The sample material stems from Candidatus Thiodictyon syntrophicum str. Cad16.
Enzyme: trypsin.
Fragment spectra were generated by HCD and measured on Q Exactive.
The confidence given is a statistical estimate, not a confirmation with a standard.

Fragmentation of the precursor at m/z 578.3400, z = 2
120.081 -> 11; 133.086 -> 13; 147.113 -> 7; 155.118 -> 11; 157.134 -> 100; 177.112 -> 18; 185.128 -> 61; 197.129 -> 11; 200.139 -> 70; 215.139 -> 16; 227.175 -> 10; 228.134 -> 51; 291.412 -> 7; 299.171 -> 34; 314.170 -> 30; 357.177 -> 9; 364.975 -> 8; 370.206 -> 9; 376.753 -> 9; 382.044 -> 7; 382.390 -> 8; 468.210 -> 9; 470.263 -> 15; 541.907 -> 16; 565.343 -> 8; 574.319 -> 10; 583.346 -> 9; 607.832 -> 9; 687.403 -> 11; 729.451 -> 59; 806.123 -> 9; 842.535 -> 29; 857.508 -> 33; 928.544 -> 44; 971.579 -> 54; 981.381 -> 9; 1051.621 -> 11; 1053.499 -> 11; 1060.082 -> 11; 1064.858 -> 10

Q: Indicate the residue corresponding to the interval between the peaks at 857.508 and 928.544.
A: Peak-to-peak difference 71.036; matches alanine (A), residue mass 71.037.

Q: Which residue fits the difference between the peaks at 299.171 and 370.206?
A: A residue mass of 71.037, that of alanine (A), matches the observed gap of 71.035.

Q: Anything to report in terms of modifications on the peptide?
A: None to report.

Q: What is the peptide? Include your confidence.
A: NLAAVLANLEK
Confidence: 0.99

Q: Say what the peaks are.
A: 147.113 [y1], 200.139 [a2], 228.134 [b2], 299.171 [b3], 357.177 [internal-NLE], 370.206 [b4], 574.319 [y5], 687.403 [y6], 857.508 [y8], 928.544 [y9]
Probably mixed in: AIEIGADLLIK, 2+, precursor 578.35. Ions: 185.128 [b2], 314.170 [b3], 729.451 [y7], 842.535 [y8], 971.579 [y9]